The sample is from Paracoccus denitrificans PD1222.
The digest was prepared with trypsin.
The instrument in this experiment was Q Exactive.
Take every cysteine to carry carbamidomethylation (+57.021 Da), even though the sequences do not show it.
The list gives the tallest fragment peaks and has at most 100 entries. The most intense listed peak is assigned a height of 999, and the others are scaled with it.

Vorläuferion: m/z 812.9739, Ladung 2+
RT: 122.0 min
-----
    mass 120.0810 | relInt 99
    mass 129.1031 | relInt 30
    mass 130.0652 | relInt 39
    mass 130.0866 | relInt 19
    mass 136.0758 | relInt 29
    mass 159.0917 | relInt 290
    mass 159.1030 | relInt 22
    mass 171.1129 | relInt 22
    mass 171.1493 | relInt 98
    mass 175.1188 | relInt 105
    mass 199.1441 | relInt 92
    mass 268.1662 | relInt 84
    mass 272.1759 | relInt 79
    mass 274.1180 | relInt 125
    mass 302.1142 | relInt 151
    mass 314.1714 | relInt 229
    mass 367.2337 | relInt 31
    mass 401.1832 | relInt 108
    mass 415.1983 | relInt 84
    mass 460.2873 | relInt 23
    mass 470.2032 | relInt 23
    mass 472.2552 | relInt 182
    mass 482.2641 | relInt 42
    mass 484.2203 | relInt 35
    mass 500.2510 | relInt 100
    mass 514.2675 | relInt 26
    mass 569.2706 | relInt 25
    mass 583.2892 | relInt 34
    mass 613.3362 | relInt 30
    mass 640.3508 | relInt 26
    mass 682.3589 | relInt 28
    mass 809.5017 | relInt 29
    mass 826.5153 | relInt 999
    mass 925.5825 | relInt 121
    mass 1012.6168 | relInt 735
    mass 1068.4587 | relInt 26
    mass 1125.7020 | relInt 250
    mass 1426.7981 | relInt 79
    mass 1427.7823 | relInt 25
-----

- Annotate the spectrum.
  imm. W (159.09), internal LG (171.11), a2 (171.15), y1 (175.12), b2 (199.14), internal PLG (268.17), internal DW-CO (274.12), internal DW (302.11), b3 (314.17), internal VPLG (367.23), internal VDW (401.18), internal DWI (415.20), y4 (460.29), a4 (472.26), b4 (500.25), internal VDWI (514.27), b5 (613.34), b6-H2O (682.36), y8 (826.52), y9 (925.58), y10 (1012.62), y11 (1125.70), y13 (1426.80)

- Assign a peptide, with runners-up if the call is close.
  * VVDWISVPLGVATLR [high, 99%]

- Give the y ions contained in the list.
  y1, y4, y8, y9, y10, y11 and y13.

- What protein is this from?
  Ppx/GppA phosphatase (Pden_3989, A1B961), residues 204 to 218.